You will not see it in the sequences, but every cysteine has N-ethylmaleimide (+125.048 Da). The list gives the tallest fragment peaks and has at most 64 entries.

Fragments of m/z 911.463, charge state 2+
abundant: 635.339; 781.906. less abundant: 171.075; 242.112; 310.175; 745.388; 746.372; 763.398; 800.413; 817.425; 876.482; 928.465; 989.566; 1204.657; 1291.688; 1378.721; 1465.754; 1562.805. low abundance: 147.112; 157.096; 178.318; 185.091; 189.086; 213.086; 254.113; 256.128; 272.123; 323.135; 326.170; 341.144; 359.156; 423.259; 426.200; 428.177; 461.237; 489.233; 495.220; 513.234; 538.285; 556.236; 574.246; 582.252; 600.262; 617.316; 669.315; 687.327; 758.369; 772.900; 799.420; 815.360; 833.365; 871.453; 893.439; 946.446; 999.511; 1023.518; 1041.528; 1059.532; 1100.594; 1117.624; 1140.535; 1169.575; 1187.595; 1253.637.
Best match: STAPSSSSQLIQPDLYK (firm)
Modified residues: none
Elemental formula: C79H128N20O29
Order not fixed by the main ion series: S1-T2
Peaks accounted for:
147.112  y1
157.096  PS-CO internal
171.075  b2-H2O
185.091  PS internal
189.086  b2
213.086  PD internal
242.112  b3-H2O
254.113  PSS-H2O internal
256.128  APS internal
272.123  PSS internal
310.175  y2
326.170  PDL internal
341.144  QPD internal
359.156  PSSS internal
423.259  y3
426.200  b5-H2O
489.233  PDLY internal
513.234  b6-H2O
538.285  y4
574.246  PSSSSQ internal
600.262  b7-H2O
635.339  y5
745.388  y6-H2O
746.372  y6-NH3
763.398  y6
772.900  y14-H2O(2+)
781.906  y14(2+)
815.360  b9-H2O
817.425  y15(2+)
833.365  b9
876.482  y7
946.446  b10
989.566  y8
1041.528  b11-H2O
1059.532  b11
1100.594  y9-NH3
1117.624  y9
1169.575  b12-H2O
1187.595  b12
1204.657  y10
1291.688  y11
1378.721  y12
1465.754  y13
1562.805  y14

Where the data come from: The study covers Yarrowia lipolytica and Rhodotorula toruloides. Sample conditions: strain: IFO0880; material: cells; method: label-free data-dependent acquisition, Orbitrap Fusion Lumos. Enzyme used for proteolysis: trypsin. The fragments were produced by HCD.